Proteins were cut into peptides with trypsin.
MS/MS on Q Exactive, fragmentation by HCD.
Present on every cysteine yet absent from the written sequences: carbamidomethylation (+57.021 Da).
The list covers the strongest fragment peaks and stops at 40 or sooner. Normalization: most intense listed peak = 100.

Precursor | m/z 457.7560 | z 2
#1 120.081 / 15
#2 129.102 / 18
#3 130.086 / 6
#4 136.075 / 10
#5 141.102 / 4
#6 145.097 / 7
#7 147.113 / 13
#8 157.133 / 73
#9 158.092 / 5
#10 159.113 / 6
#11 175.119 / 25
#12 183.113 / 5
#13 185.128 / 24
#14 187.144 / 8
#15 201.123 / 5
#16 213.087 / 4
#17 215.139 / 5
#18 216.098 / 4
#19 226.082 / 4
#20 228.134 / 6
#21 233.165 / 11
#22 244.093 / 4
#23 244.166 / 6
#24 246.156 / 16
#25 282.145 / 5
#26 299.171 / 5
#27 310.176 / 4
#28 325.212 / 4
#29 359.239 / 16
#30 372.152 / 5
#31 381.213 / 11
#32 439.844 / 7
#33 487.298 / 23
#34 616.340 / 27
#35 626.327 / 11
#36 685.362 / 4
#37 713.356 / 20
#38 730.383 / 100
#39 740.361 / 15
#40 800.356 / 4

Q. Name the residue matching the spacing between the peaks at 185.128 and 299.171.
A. A gap of 114.043 fits asparagine (N), residue mass 114.043.

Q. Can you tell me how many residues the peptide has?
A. It has 8 residues.

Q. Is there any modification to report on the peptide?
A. No modification to report.

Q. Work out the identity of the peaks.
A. 175.12: y1; 246.16: y2; 359.24: y3; 487.30: y4; 616.34: y5; 730.38: y6; 185.13: b2; 299.17: b3; 158.09: y1-NH3; 713.36: y6-NH3; 282.15: b3-NH3; 157.13: a2; 216.10: internal NE-CO; 226.08: internal NE-H2O; 228.13: internal LN; 244.09: internal NE; 372.15: internal NEQ

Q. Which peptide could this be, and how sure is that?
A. {"ALNEQIAR": "99%"}

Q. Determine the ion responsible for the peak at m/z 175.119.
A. That peak, m/z 175.119, is y1: the last residue (R), charge 1+.

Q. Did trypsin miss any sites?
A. Missed cleavages: none.

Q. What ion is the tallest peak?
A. That peak, m/z 730.383, is y6: the last 6 residues (NEQIAR), charge 1+.

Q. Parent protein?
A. Kinetochore protein NDC80 homolog (NDC80, O14777), residues 274 to 281.